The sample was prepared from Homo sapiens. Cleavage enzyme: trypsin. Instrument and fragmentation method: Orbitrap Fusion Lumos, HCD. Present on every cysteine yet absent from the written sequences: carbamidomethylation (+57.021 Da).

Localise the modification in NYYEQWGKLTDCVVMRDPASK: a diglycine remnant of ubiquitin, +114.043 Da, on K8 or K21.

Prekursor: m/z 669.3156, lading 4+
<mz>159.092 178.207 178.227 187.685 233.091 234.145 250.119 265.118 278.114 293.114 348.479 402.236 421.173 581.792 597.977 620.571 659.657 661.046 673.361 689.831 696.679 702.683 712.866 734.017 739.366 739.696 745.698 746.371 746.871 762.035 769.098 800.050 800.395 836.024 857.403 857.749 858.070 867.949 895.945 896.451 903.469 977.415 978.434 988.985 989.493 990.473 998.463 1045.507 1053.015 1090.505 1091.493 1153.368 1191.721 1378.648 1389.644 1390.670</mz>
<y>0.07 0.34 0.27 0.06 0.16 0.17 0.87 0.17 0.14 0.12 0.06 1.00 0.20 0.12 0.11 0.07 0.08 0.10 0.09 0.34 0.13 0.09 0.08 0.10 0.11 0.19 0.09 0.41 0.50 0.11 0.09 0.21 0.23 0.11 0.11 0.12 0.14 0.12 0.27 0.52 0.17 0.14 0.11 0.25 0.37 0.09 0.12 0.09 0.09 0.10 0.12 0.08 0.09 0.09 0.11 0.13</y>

For y4 at 402.236, y12++ at 689.831 and y13++ at 746.371, K8 gives a match and placement on K21 gives none. The residue carrying it is K8: NYYEQWGK[GG]LTDCVVMRDPASK.

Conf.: 0.99
Assigned peaks:
mz,ion
159.092,immonium W
234.145,y2
250.119,a2
278.114,b2
402.236,y4
421.173,internal YEQ
581.792,y10++
659.657,y16+++
673.361,y6
689.831,y12++
746.371,y13++
746.871,y13++ isotope
895.945,y15++
896.451,y15++ isotope
903.469,y8
988.985,y16++
989.493,y16++ isotope
1053.015,y17++
1378.648,y12